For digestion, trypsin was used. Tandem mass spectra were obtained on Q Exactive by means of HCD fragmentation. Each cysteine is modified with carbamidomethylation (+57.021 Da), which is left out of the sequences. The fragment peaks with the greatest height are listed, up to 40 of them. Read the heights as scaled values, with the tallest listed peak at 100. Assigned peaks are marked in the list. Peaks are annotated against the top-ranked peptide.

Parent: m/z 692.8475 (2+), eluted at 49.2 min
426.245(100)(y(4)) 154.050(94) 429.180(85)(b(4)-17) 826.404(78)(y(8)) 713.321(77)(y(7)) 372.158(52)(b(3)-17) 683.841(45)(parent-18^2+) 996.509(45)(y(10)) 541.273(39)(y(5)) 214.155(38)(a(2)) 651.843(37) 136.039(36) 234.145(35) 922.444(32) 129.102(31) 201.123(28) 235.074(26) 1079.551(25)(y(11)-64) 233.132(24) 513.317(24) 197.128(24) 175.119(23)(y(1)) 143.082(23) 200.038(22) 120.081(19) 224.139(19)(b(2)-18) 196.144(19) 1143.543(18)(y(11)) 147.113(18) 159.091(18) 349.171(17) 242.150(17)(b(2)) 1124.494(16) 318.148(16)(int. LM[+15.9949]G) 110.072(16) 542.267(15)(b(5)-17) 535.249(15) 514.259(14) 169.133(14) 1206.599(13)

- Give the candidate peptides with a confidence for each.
  QLM[+15.9949]GLLGDDGPPR (99%)

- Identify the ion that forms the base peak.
  You are looking at y(4) at m/z 426.245, which corresponds to the last 4 residues (GPPR), charge 1+.

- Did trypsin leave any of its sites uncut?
  It has none.